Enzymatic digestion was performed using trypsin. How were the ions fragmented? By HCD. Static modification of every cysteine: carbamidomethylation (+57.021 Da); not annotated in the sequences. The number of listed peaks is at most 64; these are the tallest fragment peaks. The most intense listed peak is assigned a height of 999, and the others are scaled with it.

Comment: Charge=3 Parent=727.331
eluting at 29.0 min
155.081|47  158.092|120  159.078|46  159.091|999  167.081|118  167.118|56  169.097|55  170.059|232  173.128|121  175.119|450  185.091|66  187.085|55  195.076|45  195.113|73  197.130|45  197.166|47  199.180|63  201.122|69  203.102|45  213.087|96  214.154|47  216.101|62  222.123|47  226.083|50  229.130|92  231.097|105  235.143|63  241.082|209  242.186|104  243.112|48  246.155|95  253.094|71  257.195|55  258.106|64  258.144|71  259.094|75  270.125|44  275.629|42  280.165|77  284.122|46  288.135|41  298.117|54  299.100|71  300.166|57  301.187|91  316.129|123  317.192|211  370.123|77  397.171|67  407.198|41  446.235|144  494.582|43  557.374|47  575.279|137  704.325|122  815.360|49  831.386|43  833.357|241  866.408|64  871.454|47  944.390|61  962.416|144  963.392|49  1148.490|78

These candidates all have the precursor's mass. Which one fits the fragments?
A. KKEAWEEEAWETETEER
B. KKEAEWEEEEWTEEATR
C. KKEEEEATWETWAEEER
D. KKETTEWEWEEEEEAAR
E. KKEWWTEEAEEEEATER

Answer: D

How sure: 0.99
Peak labels:
159.091 immonium W
175.119 y1
833.357 y7
317.192 y3
241.082 int. EE-H2O
446.235 y4
962.416 y8
575.279 y5
316.129 int. EW
704.325 y6
158.092 y1-NH3
231.097 int. ET
213.087 int. ET-H2O
246.155 y2
229.130 y2-NH3
1148.490 y9
259.094 int. EE
258.144 int. KE
185.091 int. TT-H2O
235.143 b4-H2O++
944.390 y8-H2O
300.166 y3-NH3
257.195 b2
298.117 int. EW-H2O
815.360 y7-H2O
203.102 int. TT
288.135 int. EW-CO